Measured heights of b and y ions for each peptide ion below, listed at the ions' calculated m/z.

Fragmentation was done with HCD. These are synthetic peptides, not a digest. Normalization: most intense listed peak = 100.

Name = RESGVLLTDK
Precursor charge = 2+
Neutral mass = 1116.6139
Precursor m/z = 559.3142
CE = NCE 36
#m/z | RelativeIntensity | ion
147.113 | 47 | y1
262.140 | 50 | y2
286.151 | 2 | b2
321.682 | 2 | b6++
363.187 | 38 | y3
428.748 | 2 | b8++
430.204 | 6 | b4
476.271 | 10 | y4
529.273 | 54 | b5
589.356 | 6 | y5
642.357 | 100 | b6
755.441 | 52 | b7
856.489 | 17 | b8
971.516 | 45 | b9
$$$$

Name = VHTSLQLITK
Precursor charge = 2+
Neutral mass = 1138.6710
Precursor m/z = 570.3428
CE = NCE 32
#m/z | RelativeIntensity | ion
147.113 | 31 | y1
237.135 | 100 | b2
248.160 | 34 | y2
333.682 | 3 | b6++
338.182 | 13 | b3
361.245 | 11 | y3
474.329 | 7 | y4
520.809 | 39 | y9++
538.298 | 42 | b5
602.387 | 4 | y5
666.357 | 10 | b6
715.471 | 3 | y6
779.441 | 10 | b7
802.503 | 21 | y7
892.525 | 3 | b8
903.551 | 68 | y8
$$$$

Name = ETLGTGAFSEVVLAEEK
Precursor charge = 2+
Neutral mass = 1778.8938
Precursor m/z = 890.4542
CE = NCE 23
#m/z | RelativeIntensity | ion
147.113 | 4 | y1
231.098 | 15 | b2
276.155 | 19 | y2
344.182 | 9 | b3
401.203 | 11 | b4
405.198 | 26 | y3
476.235 | 41 | y4
502.251 | 19 | b5
559.272 | 5 | b6
589.319 | 43 | y5
630.309 | 17 | b7
688.388 | 27 | y6
690.356 | 9 | y13++
718.867 | 20 | y14++
775.409 | 69 | y15++
777.378 | 13 | b8
787.456 | 19 | y7
825.933 | 6 | y16++
864.410 | 3 | b9
916.499 | 20 | y8
993.452 | 3 | b10
1003.531 | 76 | y9
1092.521 | 7 | b11
1150.599 | 91 | y10
1191.589 | 8 | b12
1221.636 | 34 | y11
1278.658 | 100 | y12
1304.673 | 5 | b13
1375.710 | 6 | b14
1379.705 | 31 | y13
1436.727 | 53 | y14
1504.753 | 2 | b15
1549.811 | 7 | y15
$$$$

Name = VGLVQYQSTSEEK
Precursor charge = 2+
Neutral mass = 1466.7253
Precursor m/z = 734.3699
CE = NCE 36
#m/z | RelativeIntensity | ion
147.113 | 11 | y1
157.097 | 19 | b2
270.181 | 100 | b3
276.155 | 22 | y2
369.250 | 8 | b4
405.198 | 7 | y3
492.230 | 34 | y4
497.308 | 2 | b5
593.278 | 25 | y5
680.310 | 53 | y6
808.368 | 22 | y7
971.432 | 59 | y8
1099.490 | 28 | y9
1198.559 | 14 | y10
1311.643 | 1 | y11
1368.664 | 4 | y12
$$$$

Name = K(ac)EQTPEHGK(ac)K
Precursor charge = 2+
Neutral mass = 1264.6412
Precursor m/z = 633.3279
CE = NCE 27
#m/z | RelativeIntensity | ion
147.113 | 19 | y1
300.155 | 74 | b2
374.240 | 35 | y3
428.214 | 13 | b3
483.754 | 11 | y8++
511.299 | 14 | y4
529.262 | 40 | b4
737.394 | 100 | y6
838.442 | 62 | y7
966.500 | 65 | y8
$$$$